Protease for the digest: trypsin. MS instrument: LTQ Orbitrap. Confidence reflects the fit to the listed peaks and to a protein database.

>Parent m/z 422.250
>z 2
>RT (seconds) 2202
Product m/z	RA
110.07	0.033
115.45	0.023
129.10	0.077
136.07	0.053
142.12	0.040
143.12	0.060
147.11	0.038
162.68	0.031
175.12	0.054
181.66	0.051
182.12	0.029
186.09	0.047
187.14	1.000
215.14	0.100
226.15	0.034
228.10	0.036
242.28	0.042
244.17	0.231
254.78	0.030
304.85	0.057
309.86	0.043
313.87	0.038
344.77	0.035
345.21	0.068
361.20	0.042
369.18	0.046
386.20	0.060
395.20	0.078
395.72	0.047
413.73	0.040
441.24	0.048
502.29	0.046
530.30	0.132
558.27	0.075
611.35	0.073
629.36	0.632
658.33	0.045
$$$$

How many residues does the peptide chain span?
8 residues long.

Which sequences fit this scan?
TIVANTPK (high, 95%)

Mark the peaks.
129.10 = y1-H2O, 147.11 = y1, 186.09 = AN internal, 187.14 = a2, 215.14 = b2, 244.17 = y2, 345.21 = y3, 386.20 = VANT internal, 413.73 = precursor-NH3++, 441.24 = y4-H2O, 530.30 = y5, 611.35 = y6-H2O, 629.36 = y6

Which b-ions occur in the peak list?
b2.

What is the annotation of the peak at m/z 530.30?
The peak at m/z 530.30 is the ion y5, which here means the last 5 residues (ANTPK), charge 1+.